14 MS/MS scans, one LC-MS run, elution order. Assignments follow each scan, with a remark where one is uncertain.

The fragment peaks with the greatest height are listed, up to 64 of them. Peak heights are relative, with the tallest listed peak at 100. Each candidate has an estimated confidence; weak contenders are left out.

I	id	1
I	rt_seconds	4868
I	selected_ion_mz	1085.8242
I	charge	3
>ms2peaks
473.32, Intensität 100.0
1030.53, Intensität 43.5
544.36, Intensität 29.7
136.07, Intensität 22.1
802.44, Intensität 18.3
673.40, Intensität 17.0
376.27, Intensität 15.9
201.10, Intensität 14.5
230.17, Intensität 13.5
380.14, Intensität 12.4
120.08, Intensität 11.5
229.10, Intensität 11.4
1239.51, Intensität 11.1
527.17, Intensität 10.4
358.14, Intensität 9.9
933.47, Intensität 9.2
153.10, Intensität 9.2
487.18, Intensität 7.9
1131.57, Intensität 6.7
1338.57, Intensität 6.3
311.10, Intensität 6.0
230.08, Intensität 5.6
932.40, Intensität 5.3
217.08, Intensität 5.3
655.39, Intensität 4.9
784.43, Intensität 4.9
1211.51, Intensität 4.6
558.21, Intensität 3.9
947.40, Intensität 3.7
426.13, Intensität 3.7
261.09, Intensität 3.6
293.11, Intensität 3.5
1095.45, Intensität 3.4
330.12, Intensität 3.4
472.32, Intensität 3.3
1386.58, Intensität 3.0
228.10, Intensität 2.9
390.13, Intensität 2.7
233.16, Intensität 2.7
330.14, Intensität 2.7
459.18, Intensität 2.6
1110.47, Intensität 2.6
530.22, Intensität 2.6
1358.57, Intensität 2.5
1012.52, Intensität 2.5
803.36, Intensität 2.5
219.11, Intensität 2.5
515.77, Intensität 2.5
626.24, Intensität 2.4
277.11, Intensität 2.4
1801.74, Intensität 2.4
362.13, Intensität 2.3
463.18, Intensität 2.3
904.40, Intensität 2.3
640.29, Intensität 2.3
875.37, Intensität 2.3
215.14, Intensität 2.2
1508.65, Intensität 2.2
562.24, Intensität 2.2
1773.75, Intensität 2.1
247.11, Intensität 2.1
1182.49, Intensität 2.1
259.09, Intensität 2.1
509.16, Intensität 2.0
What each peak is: y_2 (473.32) | y_7 (1030.53) | y_3 (544.36) | imm(Y) (136.07) | y_5 (802.44) | y_4 (673.40) | y_1 (376.27) | PM-CO internal (201.10) | cleaved tag (230.17) | b_3 (380.14) | imm(F) (120.08) | PM internal (229.10) | b_4 (527.17) | PME internal (358.14) | y_6 (933.47) | PMEE internal (487.18) | y_8 (1131.57) | YM[+15.9949] internal (311.10) | b_2 (217.08) | y_4-H2O (655.39) | y_5-H2O (784.43) | PMEEA internal (558.21) | DYM[+15.9949] internal (426.13) | ME internal (261.09) | EY internal (293.11) | AEE internal (330.12) | MEE internal (390.13) | TPM internal (330.14) | TPME internal (459.18) | y_7-H2O (1012.52) | M[+15.9949]V-CO internal (219.11) | y_7^2 (515.77) | b_5 (626.24) | EF internal (277.11) | b_3-H2O (362.13) | b_4-CH4SO (463.18) | LT internal (215.14) | b_14-CH4SO (1508.65) | b_5-CH4SO (562.24) | M[+15.9949]V internal (247.11) | EE internal (259.09) | b_4-H2O (509.16)
Proposed sequence: TDYM[+15.9949]VGSYGPRAEEYEFLTPMEEAPK[+229.1629] [fairly high]

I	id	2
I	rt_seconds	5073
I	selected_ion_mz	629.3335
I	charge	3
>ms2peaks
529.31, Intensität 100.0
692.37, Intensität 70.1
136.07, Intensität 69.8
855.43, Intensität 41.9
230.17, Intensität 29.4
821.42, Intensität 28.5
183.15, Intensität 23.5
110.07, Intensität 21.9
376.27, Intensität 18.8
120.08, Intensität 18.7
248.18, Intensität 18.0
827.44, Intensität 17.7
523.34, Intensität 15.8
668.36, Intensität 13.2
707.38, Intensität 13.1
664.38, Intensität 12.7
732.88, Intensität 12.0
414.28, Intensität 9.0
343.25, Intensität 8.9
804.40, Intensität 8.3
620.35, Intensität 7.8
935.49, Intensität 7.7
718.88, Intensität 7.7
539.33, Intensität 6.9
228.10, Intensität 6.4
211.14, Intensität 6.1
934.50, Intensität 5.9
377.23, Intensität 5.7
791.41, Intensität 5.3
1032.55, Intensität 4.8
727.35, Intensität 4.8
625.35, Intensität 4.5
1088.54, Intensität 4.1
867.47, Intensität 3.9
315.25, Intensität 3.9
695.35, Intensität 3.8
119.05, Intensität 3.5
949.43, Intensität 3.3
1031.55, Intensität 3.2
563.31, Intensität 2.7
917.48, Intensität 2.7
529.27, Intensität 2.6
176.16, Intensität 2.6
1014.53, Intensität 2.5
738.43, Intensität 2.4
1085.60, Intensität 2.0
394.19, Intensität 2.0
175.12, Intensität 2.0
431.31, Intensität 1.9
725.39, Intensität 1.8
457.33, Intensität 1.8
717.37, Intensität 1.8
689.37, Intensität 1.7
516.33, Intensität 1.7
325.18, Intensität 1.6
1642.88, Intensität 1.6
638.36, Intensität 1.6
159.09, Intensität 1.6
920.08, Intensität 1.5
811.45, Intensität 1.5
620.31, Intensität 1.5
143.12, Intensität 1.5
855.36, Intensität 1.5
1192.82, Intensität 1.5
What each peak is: nothing assigned
Proposed sequence: no peptide assigned

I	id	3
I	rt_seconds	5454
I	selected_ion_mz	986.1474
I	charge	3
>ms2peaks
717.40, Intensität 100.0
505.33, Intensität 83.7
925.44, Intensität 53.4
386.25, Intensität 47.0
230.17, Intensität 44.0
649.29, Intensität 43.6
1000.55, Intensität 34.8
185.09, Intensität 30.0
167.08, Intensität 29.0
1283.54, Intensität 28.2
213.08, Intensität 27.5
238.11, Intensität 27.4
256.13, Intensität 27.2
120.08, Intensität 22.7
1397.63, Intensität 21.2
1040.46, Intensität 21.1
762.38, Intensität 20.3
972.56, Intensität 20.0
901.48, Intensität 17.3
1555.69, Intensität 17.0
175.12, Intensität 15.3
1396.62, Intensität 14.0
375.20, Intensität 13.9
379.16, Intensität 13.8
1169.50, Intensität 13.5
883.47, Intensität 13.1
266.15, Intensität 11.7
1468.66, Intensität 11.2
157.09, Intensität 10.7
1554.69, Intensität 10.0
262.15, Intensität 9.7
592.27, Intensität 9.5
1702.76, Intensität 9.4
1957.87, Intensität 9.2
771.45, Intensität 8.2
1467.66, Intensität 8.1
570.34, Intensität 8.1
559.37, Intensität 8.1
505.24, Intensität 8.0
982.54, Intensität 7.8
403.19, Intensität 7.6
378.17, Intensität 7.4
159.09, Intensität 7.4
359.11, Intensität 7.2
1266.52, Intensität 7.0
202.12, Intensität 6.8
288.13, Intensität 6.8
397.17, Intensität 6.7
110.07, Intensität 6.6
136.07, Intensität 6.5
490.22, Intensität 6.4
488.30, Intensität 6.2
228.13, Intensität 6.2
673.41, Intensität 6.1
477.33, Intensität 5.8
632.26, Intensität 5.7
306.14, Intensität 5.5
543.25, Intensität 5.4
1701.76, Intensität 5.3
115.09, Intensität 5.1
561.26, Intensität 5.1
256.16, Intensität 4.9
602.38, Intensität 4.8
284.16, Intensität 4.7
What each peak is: b_4 (717.40) | b_2 (505.33) | y_8 (925.44) | cleaved tag (230.17) | y_6 (649.29) | b_7 (1000.55) | PS internal (185.09) | PS-H2O internal (167.08) | y_11 (1283.54) | PD internal (213.08) | PSA-H2O internal (238.11) | PSA internal (256.13) | imm(F) (120.08) | y_12 M+1 (1397.63) | y_9 (1040.46) | y_7 (762.38) | a_7 (972.56) | b_6 (901.48) | y_14 M+1 (1555.69) | y_1 (175.12) | y_12 (1396.62) | y_10 (1169.50) | b_6-H2O (883.47) | PSV-H2O internal (266.15) | y_13 M+1 (1468.66) | PS-CO internal (157.09) | y_14 (1554.69) | y_2 (262.15) | y_5 (592.27) | y_15 M+1 (1702.76) | y_13 (1467.66) | K[+229.1629]PD internal (570.34) | y_4 (505.24) | b_7-H2O (982.54) | PSAF internal (403.19) | imm(W) (159.09) | NED internal (359.11) | y_11-NH3 (1266.52) | y_5-NH3^2 (288.13) | PDPS internal (397.17) | imm(Y) (136.07) | PSAFS internal (490.22) | b_2-NH3 (488.30) | LN internal (228.13) | a_2 (477.33) | y_6-NH3 (632.26) | SAF internal (306.14) | y_15 (1701.76) | PSAFSA internal (561.26) | b_3 (602.38) | PSV internal (284.16)
Proposed sequence: FK[+229.1629]PDPSVPSAFSALNEDYIGSGWSR [high]

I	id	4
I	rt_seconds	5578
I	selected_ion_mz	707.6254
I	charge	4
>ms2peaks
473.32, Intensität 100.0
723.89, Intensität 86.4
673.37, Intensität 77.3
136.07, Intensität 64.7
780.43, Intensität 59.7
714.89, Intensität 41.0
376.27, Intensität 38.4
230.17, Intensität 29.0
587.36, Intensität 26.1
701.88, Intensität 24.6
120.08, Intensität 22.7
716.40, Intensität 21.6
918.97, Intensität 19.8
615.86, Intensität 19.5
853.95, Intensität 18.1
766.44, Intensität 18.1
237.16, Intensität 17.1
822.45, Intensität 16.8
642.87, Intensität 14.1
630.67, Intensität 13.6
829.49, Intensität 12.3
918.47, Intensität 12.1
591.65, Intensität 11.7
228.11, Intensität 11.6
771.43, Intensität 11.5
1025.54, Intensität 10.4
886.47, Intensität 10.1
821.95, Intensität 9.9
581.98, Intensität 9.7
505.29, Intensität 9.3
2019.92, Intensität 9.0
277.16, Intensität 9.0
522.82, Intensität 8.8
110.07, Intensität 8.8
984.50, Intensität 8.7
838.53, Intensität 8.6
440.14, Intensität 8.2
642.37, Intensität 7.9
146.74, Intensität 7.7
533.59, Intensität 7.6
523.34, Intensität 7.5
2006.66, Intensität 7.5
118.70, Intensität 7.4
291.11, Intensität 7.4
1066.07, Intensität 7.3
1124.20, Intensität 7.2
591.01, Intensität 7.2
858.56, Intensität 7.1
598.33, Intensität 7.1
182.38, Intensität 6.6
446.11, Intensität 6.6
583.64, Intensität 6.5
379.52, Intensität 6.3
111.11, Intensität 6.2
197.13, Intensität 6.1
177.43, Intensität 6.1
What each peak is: y_2 (473.32) | b_9^2 (723.89) | b_8^2 (673.37) | imm(Y) (136.07) | b_10^2 (780.43) | b_9-H2O^2 (714.89) | y_1 (376.27) | cleaved tag (230.17) | y_3 (587.36) | y_4 (716.40) | b_12^2 M+1 (918.97) | b_7^2 (615.86) | b_11^2 (853.95) | y_2^2 (237.16) | y_5 (829.49) | b_12^2 (918.47) | b_10-H2O^2 (771.43) | b_5^2 (522.82) | M[+15.9949]EY internal (440.14) | b_4 (858.56)
Proposed sequence: [+229.1629]-K[+229.1629]GITWGEDTLM[+15.9949]EYLENPK[+229.1629] [high]

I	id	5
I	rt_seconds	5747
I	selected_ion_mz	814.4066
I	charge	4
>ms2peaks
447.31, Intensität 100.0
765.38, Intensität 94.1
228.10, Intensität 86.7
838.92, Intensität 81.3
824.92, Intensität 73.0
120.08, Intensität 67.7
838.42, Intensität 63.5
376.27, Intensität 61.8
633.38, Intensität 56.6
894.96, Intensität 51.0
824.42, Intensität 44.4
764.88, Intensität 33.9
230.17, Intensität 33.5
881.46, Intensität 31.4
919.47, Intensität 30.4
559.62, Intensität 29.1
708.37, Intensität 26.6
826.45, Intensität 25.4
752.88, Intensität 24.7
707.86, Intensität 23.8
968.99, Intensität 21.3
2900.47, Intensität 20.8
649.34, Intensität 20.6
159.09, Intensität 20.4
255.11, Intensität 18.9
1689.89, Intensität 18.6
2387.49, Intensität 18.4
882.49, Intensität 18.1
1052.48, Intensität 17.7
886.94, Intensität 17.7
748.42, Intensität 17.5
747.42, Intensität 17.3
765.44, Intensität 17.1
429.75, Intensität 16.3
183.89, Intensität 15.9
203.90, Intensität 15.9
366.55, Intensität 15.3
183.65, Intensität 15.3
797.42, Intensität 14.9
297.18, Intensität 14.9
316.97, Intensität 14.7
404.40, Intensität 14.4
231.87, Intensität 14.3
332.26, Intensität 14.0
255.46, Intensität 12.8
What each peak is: y_2 (447.31) | b_13^2 M+1 (838.92) | imm(F) (120.08) | b_13^2 (838.42) | y_1 (376.27) | y_3 (633.38) | b_14^2 (894.96) | b_12^2 (764.88) | cleaved tag (230.17) | b_7-H2O (881.46) | y_6 (919.47) | b_11^2 M+1 (708.37) | b_11^2 (707.86) | b_5 (649.34) | imm(W) (159.09) | y_4 (747.42)
Proposed sequence: [+229.1629]-SGAFGHLFRPDNFIFGQSGAGN[+0.9840]NWAK[+229.1629] [very low]; alternatively [+229.1629]-SGAFGHLFRPDNFIFGQSGAGNN[+0.9840]WAK[+229.1629] [very low]

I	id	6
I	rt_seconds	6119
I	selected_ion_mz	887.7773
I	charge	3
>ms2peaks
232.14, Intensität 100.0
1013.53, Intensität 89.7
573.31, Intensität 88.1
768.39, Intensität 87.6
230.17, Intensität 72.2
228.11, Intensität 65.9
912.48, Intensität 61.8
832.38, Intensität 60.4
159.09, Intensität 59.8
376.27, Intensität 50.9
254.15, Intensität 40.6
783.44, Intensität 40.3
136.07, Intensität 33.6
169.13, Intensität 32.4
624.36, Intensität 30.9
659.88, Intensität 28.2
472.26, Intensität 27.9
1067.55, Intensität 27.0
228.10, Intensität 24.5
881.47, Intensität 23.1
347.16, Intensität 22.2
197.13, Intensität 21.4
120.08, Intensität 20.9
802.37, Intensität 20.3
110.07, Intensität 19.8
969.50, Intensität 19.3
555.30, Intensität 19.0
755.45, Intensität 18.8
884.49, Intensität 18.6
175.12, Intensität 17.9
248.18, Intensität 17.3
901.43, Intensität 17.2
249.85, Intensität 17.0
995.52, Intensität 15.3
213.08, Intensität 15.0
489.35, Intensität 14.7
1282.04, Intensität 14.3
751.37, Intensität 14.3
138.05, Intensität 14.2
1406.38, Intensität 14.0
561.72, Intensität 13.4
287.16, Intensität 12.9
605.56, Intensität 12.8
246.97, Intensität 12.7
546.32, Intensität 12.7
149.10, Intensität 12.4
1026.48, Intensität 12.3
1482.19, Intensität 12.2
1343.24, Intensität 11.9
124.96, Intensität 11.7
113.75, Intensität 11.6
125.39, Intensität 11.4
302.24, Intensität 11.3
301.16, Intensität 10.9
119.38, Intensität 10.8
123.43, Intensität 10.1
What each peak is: y_2 (232.14) | b_7 (1013.53) | b_3 (573.31) | y_7-CH4SO (768.39) | cleaved tag (230.17) | b_6 (912.48) | y_7 (832.38) | imm(W) (159.09) | PVG internal (254.15) | b_5 (783.44) | imm(Y) (136.07) | PV-CO internal (169.13) | b_2 (472.26) | y_9-CH4SO (1067.55) | y_8-CH4SO (881.47) | y_3 (347.16) | PV internal (197.13) | b_3-H2O (555.30) | a_5 (755.45) | a_6 (884.49) | y_1 (175.12) | b_7-H2O (995.52)
Proposed sequence: [+229.1629]-QNTPLETPVGYTWIPM[+15.9949]LQN[+0.9840]GR [medium]

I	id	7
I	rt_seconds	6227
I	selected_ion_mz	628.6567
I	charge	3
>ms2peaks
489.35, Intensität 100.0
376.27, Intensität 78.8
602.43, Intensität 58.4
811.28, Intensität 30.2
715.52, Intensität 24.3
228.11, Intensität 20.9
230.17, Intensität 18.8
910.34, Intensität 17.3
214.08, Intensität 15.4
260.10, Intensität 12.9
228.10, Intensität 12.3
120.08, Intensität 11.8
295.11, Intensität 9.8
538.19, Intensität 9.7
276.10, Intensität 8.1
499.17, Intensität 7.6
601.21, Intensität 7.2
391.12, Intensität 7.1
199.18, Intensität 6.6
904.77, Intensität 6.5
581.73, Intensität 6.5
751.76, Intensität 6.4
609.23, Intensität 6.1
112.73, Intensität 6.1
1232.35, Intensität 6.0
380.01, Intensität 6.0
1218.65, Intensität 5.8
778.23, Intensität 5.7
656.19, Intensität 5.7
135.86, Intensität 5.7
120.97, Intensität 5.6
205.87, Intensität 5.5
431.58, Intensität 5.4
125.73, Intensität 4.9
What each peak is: y_2 (489.35) | y_1 (376.27) | y_3 (602.43) | b_7 (811.28) | y_4 (715.52) | cleaved tag (230.17) | b_8 (910.34) | MQ internal (260.10) | imm(F) (120.08) | b_2 (295.11) | b_4 (538.19) | M[+15.9949]Q internal (276.10) | M[+15.9949]QD internal (391.12) | b_5 (609.23)
Proposed sequence: FM[+15.9949]QDASDVMQLLLK[+229.1629] [high]

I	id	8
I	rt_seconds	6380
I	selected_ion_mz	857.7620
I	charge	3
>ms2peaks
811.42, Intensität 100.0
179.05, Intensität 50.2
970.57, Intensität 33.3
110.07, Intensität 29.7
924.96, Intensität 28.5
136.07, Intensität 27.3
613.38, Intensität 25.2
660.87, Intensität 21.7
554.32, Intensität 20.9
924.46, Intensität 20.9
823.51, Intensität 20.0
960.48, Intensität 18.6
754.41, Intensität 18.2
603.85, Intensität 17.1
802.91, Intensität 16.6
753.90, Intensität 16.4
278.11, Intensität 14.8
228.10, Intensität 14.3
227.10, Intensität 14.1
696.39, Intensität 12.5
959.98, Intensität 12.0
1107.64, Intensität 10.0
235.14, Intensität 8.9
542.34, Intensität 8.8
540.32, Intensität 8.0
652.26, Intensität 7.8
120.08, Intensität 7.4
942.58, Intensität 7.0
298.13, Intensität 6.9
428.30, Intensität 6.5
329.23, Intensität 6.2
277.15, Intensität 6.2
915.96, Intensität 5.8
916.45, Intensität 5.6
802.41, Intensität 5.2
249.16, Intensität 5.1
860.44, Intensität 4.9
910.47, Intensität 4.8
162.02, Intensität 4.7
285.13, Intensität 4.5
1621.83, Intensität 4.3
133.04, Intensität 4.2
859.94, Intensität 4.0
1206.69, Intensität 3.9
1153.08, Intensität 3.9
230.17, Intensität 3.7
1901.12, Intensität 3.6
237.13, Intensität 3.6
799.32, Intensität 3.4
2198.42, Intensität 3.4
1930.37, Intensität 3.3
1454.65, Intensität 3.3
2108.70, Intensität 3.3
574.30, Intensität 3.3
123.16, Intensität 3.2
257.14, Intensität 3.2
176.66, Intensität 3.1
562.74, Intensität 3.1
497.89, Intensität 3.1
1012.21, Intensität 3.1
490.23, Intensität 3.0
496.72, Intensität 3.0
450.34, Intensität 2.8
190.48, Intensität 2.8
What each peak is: b_13^2 (811.42) | y_1 (179.05) | b_7 (970.57) | imm(H) (110.07) | b_15^2 M+1 (924.96) | imm(Y) (136.07) | b_4 (613.38) | b_10^2 (660.87) | b_8^2 (554.32) | b_15^2 (924.46) | b_6 (823.51) | b_16^2 M+1 (960.48) | b_12^2 M+1 (754.41) | b_9^2 (603.85) | b_13-NH3^2 (802.91) | b_12^2 (753.90) | y_2 (278.11) | PE internal (227.10) | b_11^2 (696.39) | b_16^2 (959.98) | b_8 (1107.64) | b_3 (542.34) | imm(F) (120.08) | a_7 (942.58) | PEA internal (298.13) | b_2 (428.30) | b_1 (329.23) | IY internal (277.15) | b_13-H2O^2 (802.41) | IY-CO internal (249.16) | b_14^2 M+1 (860.44) | FH internal (285.13) | b_13 (1621.83) | imm(C(cam)) (133.04) | b_14^2 (859.94) | b_9 (1206.69) | cleaved tag (230.17) | HV internal (237.13) | FH-CO internal (257.14)
Proposed sequence: [+229.1629]-VVNAPIFHVNADDPEAVIYVC[+57.0215] [high]

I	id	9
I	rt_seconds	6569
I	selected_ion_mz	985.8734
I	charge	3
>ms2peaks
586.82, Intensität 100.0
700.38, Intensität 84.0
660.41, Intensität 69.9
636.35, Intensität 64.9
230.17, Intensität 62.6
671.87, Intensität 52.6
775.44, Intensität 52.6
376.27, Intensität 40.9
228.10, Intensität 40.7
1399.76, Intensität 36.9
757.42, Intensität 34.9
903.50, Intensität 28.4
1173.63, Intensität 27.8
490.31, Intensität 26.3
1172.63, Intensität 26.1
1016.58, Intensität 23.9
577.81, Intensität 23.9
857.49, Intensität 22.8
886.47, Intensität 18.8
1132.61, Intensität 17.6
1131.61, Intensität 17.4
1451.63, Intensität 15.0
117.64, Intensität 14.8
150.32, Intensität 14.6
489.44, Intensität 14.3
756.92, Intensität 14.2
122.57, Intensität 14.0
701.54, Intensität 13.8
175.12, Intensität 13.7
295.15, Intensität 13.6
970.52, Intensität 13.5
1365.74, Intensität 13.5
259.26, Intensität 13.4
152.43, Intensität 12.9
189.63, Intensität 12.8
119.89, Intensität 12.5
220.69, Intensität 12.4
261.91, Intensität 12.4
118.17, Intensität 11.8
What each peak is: b_9^2 (586.82) | b_12^2 (700.38) | y_4 (660.41) | b_10^2 (636.35) | cleaved tag (230.17) | b_11^2 (671.87) | y_5 (775.44) | y_1 (376.27) | b_12 (1399.76) | y_6 (903.50) | b_9 M+1 (1173.63) | y_2 (490.31) | b_9 (1172.63) | y_7 (1016.58) | b_9-H2O^2 (577.81) | b_6 (857.49) | y_6-NH3 (886.47) | y_8 M+1 (1132.61) | y_8 (1131.61) | b_13^2 (756.92) | b_17^2 (970.52)
Proposed sequence: [+229.1629]-RASELAVSEVAGLLQADLQN[+0.9840]GLNK[+229.1629] [high]

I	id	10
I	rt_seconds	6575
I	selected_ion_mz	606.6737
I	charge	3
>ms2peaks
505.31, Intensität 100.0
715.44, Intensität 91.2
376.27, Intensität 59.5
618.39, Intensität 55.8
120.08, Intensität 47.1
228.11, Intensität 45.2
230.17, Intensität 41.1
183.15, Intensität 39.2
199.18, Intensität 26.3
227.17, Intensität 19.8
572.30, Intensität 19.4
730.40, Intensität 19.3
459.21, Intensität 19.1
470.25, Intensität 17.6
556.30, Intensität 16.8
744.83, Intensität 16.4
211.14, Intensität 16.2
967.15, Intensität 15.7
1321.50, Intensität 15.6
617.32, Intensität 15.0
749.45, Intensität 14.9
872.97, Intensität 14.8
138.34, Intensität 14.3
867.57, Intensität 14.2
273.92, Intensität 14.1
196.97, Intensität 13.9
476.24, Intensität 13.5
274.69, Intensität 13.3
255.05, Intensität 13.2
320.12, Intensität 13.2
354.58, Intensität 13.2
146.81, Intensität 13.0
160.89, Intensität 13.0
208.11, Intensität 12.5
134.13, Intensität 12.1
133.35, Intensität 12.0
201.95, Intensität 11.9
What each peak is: y_2 (505.31) | y_4 (715.44) | y_1 (376.27) | y_3 (618.39) | imm(F) (120.08) | cleaved tag (230.17) | PL-CO internal (183.15) | a_2 (199.18) | b_2 (227.17) | b_7 (730.40) | PL internal (211.14) | b_6 (617.32) | FGD internal (320.12)
Proposed sequence: LIFGDALLMEPLEK[+229.1629] [high]

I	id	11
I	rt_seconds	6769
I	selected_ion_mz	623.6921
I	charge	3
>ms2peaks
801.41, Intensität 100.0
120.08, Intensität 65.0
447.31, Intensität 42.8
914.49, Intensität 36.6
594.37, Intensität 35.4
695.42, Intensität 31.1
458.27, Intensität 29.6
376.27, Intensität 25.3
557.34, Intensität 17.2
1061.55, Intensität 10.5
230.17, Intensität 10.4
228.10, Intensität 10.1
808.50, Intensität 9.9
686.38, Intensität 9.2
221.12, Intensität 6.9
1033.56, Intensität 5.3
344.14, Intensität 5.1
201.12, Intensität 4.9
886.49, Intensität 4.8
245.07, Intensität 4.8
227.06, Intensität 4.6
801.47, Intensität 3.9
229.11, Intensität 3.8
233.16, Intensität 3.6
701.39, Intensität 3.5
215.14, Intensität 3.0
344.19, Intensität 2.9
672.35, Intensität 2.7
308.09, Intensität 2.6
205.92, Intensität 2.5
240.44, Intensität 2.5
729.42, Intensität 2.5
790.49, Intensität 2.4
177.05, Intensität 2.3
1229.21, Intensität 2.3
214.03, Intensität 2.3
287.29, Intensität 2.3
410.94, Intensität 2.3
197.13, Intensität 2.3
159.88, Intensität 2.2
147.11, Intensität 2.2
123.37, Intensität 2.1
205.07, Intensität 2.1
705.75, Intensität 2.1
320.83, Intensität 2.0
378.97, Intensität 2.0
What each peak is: b_4 (801.41) | imm(F) (120.08) | y_2 (447.31) | b_5 (914.49) | y_3 (594.37) | y_4 (695.42) | b_1 (458.27) | y_1 (376.27) | b_2 (557.34) | b_6 (1061.55) | cleaved tag (230.17) | y_5 (808.50) | b_3 (686.38) | a_6 (1033.56) | VED internal (344.14) | VE-CO internal (201.12) | a_5 (886.49) | ED internal (245.07) | ED-H2O internal (227.06) | VE internal (229.11) | LT internal (215.14) | y_5-H2O (790.49) | LT-H2O internal (197.13)
Proposed sequence: [+229.1629]-K[+100.0160]VEDLFLTFAK[+229.1629] [fairly high]

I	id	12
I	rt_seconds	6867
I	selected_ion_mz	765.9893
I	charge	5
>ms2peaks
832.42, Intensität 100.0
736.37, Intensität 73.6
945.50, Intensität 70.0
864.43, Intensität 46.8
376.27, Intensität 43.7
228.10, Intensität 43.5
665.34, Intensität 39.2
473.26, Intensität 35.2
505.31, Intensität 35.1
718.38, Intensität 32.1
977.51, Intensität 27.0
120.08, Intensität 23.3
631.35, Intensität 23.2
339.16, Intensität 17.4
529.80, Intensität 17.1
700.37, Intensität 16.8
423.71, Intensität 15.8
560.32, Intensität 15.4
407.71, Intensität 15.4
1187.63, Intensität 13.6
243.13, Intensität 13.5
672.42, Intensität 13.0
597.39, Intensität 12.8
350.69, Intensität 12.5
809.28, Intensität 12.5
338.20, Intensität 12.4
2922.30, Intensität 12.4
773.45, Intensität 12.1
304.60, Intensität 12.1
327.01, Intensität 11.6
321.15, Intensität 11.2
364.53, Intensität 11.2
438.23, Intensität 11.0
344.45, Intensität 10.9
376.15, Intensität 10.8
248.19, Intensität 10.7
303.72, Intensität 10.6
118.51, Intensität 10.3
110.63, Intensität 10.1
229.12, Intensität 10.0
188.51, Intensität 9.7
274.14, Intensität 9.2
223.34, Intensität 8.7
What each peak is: b_7 (832.42) | y_4 (736.37) | b_8 (945.50) | y_5 (864.43) | y_1 (376.27) | y_3 (665.34) | y_2 (505.31) | b_6 (718.38) | y_6 (977.51) | imm(F) (120.08) | b_5 (631.35) | b_6-H2O (700.37) | y_5-H2O^2 (423.71) | b_4 (560.32) | b_10 (1187.63) | IE internal (243.13) | M[+15.9949]VE internal (376.15) | EV internal (229.12)
Proposed sequence: [+229.1629]-TGTAASNLIEVFVDGQSVM[+15.9949]VEPGTTVLQAC[+57.0215]EK[+229.1629] [medium]; alternatively [+229.1629]-TGTAASNLIEVFVDGQSVMVEP[+15.9949]GTTVLQAC[+57.0215]EK[+229.1629] [very low]

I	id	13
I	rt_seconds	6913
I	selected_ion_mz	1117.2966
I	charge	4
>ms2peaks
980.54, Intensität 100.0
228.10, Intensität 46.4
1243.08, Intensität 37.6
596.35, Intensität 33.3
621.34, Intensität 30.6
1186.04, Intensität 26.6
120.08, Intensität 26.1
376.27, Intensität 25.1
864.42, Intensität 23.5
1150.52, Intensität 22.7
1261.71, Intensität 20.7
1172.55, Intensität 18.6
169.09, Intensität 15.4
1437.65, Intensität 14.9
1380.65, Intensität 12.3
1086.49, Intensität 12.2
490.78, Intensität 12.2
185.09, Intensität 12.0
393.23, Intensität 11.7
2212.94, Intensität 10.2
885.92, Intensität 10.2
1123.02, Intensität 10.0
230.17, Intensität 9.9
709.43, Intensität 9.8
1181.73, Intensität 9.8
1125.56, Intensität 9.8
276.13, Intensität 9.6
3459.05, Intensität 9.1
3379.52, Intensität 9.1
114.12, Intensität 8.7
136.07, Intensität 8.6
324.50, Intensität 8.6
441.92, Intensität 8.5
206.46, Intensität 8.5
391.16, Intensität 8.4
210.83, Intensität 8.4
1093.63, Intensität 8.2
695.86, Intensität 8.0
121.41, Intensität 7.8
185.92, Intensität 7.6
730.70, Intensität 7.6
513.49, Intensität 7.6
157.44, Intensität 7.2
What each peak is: y_7 (980.54) | y_3 (596.35) | b_3 (621.34) | b_18^2 (1186.04) | imm(F) (120.08) | y_1 (376.27) | b_5 (864.42) | b_17^2 (1150.52) | y_10 (1261.71) | PA internal (169.09) | b_22^2 (1437.65) | b_15^2 (1086.49) | y_7^2 (490.78) | PS internal (185.09) | b_1 (393.23) | cleaved tag (230.17) | y_4 (709.43) | FQ internal (276.13) | imm(Y) (136.07) | FQD internal (391.16) | y_8 (1093.63)
Proposed sequence: [+229.1629]-YLN[+0.9840]QDYETLRNEC[+57.0215]LEAGALFQDPSFPALPSSLGYK[+229.1629] [fairly high]

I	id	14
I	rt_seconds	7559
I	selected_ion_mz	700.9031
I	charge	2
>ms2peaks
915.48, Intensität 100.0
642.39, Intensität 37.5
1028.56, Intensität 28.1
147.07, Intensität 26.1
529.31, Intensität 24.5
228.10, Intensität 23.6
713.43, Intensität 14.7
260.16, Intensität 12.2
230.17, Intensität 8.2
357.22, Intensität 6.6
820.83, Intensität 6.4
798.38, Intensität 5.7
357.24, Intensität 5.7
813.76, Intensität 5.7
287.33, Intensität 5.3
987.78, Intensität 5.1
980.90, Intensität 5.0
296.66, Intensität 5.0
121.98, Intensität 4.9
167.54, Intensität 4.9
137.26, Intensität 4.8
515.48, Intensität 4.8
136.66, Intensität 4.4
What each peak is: b_7 (915.48) | b_4 (642.39) | b_8 (1028.56) | y_1 (147.07) | b_3 (529.31) | b_5 (713.43) | y_2 (260.16) | cleaved tag (230.17)
Proposed sequence: [+229.1629]-LADLASDLLLQ [high]

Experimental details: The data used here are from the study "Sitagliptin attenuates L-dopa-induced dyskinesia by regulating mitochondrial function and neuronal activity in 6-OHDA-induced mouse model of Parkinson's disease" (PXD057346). The sample originates from Mus musculus. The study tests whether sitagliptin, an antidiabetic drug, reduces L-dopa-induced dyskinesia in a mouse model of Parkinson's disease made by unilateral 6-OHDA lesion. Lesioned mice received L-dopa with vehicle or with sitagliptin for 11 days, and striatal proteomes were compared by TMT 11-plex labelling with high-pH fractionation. The sample: run type: fraction series; material: striatum; mixed conditions: vehicle + L-dopa and sitagliptin + L-dopa; fraction: fraction 05. Digest: trypsin. Instrument: Orbitrap Exploris 240; fragmentation: HCD.